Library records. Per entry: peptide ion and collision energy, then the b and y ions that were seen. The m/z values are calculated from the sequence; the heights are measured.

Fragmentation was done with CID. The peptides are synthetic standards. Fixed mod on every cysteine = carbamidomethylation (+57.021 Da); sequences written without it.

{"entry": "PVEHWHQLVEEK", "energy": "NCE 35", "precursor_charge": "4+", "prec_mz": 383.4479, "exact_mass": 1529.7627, "mz_array": [147.113, 197.128, 232.119, 252.637, 262.794, 276.155, 305.480, 309.179, 325.158, 326.171, 343.175, 356.854, 373.208, 376.198, 393.688, 402.540, 405.198, 419.212, 441.738, 445.554, 457.717, 462.226, 463.230, 478.577, 504.266, 514.259, 534.777, 563.793, 617.350, 628.315, 649.309, 786.368], "intensity_array": [11, 4, 10, 5, 1, 23, 15, 3, 2, 3, 24, 3, 5, 10, 20, 3, 24, 24, 3, 5, 62, 5, 4, 28, 39, 100, 16, 17, 5, 10, 2, 2], "assignment": ["y1", "b2", "b4(2+)", "y4(2+)", "b6(3+)", "y2", "b7(3+)", "y5(2+)", "b5(2+)", "b3", "b8(3+)", "y8(3+)", "y6(2+)", "b9(3+)", "b6(2+)", "y9(3+)", "y3", "b10(3+)", "y7(2+)", "y10(3+)", "b7(2+)", "b11(3+)", "b4", "y11(3+)", "y4", "b8(2+)", "y8(2+)", "b9(2+)", "y5", "b10(2+)", "b5", "b6"]}

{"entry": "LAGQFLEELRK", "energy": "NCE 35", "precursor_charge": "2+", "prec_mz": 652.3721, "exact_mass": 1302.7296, "mz_array": [185.128, 242.150, 303.214, 370.208, 416.298, 467.771, 517.277, 531.801, 545.341, 560.311, 579.319, 595.830, 630.361, 674.383, 759.404, 787.467, 888.446, 934.536, 1001.530, 1062.594, 1119.616, 1157.631, 1190.653], "intensity_array": [1, 2, 8, 7, 17, 4, 8, 10, 25, 100, 10, 47, 11, 35, 5, 45, 5, 55, 3, 4, 15, 13, 2], "assignment": ["b2", "b3", "y2", "b4", "y3", "y7(2+)", "b5", "y8(2+)", "y4", "y9(2+)", "b10(2+)", "y10(2+)", "b6", "y5", "b7", "y6", "b8", "y7", "b9", "y8", "y9", "b10", "y10"]}

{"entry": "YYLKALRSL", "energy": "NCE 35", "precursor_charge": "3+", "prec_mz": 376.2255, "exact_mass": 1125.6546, "mz_array": [280.182, 320.179, 327.134, 344.229, 400.771, 440.218, 482.303, 488.319, 498.287, 559.356, 687.451], "intensity_array": [4, 1, 11, 7, 100, 1, 58, 5, 1, 13, 1], "assignment": ["y5(2+)", "b5(2+)", "b2", "y6(2+)", "y7(2+)", "b3", "y8(2+)", "y4", "b8(2+)", "y5", "y6"]}

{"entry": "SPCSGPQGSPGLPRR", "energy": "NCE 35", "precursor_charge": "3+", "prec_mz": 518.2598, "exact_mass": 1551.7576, "mz_array": [175.119, 185.092, 214.640, 345.123, 348.219, 391.735, 420.246, 428.273, 432.155, 484.275, 489.176, 532.802, 561.312, 586.229, 598.378, 604.828, 684.844, 689.830, 695.431, 714.288, 733.370, 839.485, 858.341], "intensity_array": [2, 4, 2, 6, 7, 4, 16, 4, 8, 6, 99, 24, 37, 2, 3, 100, 92, 3, 6, 2, 4, 2, 2], "assignment": ["y1", "b2", "y3(2+)", "b3", "y6(2+)", "y7(2+)", "y8(2+)", "y3", "b4", "y9(2+)", "b5", "y10(2+)", "y11(2+)", "b6", "y5", "y12(2+)", "y13(2+)", "b14(2+)", "y6", "b7", "y14(2+)", "y8", "b9"]}

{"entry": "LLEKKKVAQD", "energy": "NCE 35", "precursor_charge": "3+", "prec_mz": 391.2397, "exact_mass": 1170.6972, "mz_array": [134.045, 227.175, 242.660, 262.103, 333.140, 344.703, 356.218, 370.755, 408.751, 420.289, 455.808, 473.272, 484.313, 519.837, 529.814, 560.304, 688.399], "intensity_array": [11, 24, 1, 2, 2, 3, 10, 6, 45, 3, 21, 82, 1, 79, 100, 2, 2], "assignment": ["y1", "b2", "b4(2+)", "y2", "y3", "y6(2+)", "b3", "b6(2+)", "y7(2+)", "b7(2+)", "b8(2+)", "y8(2+)", "b4", "b9(2+)", "y9(2+)", "y5", "y6"]}

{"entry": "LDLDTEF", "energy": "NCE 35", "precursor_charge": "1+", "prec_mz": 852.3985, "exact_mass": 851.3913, "mz_array": [396.177, 457.229, 511.203, 558.277, 624.288, 687.320], "intensity_array": [2, 9, 2, 18, 7, 100], "assignment": ["y3", "b4", "y4", "b5", "y5", "b6"]}

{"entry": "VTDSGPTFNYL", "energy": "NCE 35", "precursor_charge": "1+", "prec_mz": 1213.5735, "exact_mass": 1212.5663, "mz_array": [460.204, 556.277, 658.304, 754.377, 805.373, 811.398, 898.430, 919.416, 1013.457, 1082.479, 1114.505], "intensity_array": [9, 3, 6, 40, 39, 31, 24, 31, 13, 100, 5], "assignment": ["b5", "y4", "b7", "y6", "b8", "y7", "y8", "b9", "y9", "b10", "y10"]}